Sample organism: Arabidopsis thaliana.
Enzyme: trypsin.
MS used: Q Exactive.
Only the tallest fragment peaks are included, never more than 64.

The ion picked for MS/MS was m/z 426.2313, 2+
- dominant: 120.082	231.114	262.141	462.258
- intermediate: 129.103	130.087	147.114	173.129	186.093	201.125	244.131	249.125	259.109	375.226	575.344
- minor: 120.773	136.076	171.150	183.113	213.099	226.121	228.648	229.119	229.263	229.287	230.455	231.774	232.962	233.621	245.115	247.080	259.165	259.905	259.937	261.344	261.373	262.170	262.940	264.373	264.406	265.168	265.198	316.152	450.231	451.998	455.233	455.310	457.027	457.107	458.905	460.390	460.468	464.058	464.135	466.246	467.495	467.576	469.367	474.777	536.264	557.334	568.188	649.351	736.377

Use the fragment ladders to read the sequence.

For precursor m/z 426.2313 and charge 2+: neutral mass 850.448 Da.

y-ion series, C-terminus onward, starting at 19.018 (water plus a proton):
y1 147.114: +128.096 = K
y2 262.141: +115.027 = D
y3 375.226: +113.085 = L/I
y4 462.258: +87.032 = S
y5 575.344: +113.086 = L/I
From the last y ion up to MH+: 276.11 = a gap that fits E + F (order open)

So far the sequence reads {276.11}LSLDK, with masses in place of the unread parts. Mass does not tell L from I, so L stands for either.

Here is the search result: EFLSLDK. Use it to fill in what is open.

The gap of 276.11 is EF, calculated 276.111.
The whole peptide comes to 850.444 Da, against 850.448 measured.

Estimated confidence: confident
What each peak is: {"147.114": "y1 +K", "262.141": "y2 +D", "375.226": "y3 +L", "462.258": "y4 +S", "575.344": "y5 +L", "129.103": "y1-H2O", "130.087": "y1-NH3", "244.131": "y2-H2O", "245.115": "y2-NH3", "557.334": "y5-H2O", "259.109": "b2-H2O", "249.125": "a2", "173.129": "internal LS-CO", "183.113": "internal LS-H2O", "201.125": "internal LS", "229.119": "internal LD", "316.152": "internal SLD", "120.082": "imm. F"}